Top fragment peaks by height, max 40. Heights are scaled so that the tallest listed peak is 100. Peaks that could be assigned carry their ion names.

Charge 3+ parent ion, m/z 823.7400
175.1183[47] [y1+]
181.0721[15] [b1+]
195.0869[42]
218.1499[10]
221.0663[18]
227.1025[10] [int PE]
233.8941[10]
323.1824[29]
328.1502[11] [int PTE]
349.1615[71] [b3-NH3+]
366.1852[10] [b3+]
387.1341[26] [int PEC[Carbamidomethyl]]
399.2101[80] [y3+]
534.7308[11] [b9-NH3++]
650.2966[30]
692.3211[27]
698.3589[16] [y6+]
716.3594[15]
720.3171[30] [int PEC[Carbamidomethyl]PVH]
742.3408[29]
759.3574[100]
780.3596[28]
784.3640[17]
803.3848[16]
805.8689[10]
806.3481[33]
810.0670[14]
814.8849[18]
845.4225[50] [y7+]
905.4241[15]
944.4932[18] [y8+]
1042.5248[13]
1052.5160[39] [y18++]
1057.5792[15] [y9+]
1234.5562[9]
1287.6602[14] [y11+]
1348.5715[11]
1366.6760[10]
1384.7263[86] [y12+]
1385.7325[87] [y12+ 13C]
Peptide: [Carbamyl]-HGKPEC[Carbamidomethyl]PVHPTELVFALDHSR (0.99)
Mass error: -1.5 ppm
Matched intensity: 56%
Bond coverage: 10 of 20
From protein: Collagen alpha-6(VI) chain (COL6A6, A6NMZ7)
Precursor neutral mass: 2468.198 Da

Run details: Derived from Homo sapiens. The sample: material: lung tissue; clinical group: adjacent non-tumor lung; method: label-free LC-MS/MS, Q Exactive, basic reversed-phase fractionation; fraction: bRPLC fraction 12. The protease used was trypsin. Fragmentation technique: HCD.